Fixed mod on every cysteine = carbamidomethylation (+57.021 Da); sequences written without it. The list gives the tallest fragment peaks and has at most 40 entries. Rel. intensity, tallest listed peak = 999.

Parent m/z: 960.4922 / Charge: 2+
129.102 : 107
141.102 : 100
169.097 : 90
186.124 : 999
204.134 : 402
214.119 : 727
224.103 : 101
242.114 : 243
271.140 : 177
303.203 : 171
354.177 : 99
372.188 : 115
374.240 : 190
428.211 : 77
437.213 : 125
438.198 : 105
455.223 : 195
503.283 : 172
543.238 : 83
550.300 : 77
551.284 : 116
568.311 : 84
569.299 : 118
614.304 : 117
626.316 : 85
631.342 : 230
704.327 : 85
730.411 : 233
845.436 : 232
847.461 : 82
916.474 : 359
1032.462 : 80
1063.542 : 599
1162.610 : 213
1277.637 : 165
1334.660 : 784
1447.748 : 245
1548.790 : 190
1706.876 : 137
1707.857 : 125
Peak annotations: 204.134: y2 | 303.203: y3 | 374.240: y4 | 503.283: y5 | 631.342: y6 | 730.411: y7 | 845.436: y8 | 916.474: y9 | 1063.542: y10 | 1162.610: y11 | 1277.637: y12 | 1334.660: y13 | 1447.748: y14 | 1548.790: y15 | 214.119: b2 | 271.140: b3 | 372.188: b4 | 129.102: y1-18 | 354.177: b4-18 | 455.223: b5-18 | 568.311: b6-18 | 569.299: b6-17 | 626.316: b7-17 | 186.124: a2 | 428.211: VQEA internal
Proposed sequence: NVGTTLGDVFADVQEAVGK (very high, 99%)
Neutral mass: 1918.970 Da; Residues the ladder does not order: N1-V2, G18-K19

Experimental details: Derived from Sporothrix sp. Extracellular vesicles were isolated from two sporotrichosis agents, Sporothrix brasiliensis and Sporothrix schenckii, grown on solid medium, and their protein cargo was characterised by label-free proteomics to find shared and species-specific components. Three biological replicates per species were run, mostly in technical duplicate. The protease used was trypsin. Spectra were acquired by HCD fragmentation; the instrument was Orbitrap Exploris 480.